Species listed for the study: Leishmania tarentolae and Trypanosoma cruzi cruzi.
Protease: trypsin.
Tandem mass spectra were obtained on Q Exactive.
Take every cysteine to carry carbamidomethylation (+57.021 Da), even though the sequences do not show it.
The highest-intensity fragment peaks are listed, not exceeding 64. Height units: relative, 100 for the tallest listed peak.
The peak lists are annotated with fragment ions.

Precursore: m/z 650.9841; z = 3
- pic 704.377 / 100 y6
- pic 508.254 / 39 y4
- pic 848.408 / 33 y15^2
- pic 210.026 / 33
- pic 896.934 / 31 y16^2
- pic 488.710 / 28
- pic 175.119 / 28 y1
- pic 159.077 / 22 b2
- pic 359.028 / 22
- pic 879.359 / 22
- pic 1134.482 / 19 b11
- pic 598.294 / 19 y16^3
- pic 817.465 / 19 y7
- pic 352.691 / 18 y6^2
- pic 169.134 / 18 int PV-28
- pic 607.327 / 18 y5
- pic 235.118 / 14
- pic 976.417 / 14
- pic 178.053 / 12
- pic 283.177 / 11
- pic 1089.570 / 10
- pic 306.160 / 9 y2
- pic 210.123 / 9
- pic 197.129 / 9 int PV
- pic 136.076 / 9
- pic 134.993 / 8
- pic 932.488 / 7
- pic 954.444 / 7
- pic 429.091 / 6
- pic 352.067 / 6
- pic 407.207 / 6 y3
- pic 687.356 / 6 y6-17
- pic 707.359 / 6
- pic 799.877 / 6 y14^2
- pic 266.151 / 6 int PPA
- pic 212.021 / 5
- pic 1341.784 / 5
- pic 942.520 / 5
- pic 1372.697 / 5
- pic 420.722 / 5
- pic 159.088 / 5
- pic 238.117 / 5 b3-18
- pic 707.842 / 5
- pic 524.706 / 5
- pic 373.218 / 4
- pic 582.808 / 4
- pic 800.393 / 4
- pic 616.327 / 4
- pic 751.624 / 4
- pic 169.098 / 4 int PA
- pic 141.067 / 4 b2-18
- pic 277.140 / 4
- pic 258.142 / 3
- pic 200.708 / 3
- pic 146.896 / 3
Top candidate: GTPPANPNFTDIPVTTMR + a sodium ion in place of a proton (+21.982 Da) (site open), very likely
From protein: Dihydrolipoamide acetyltransferase component of pyruvate dehydrogenase complex (LtaPh_3627200, A0A640KUM4); Residues: 221-238; Species: Leishmania tarentolae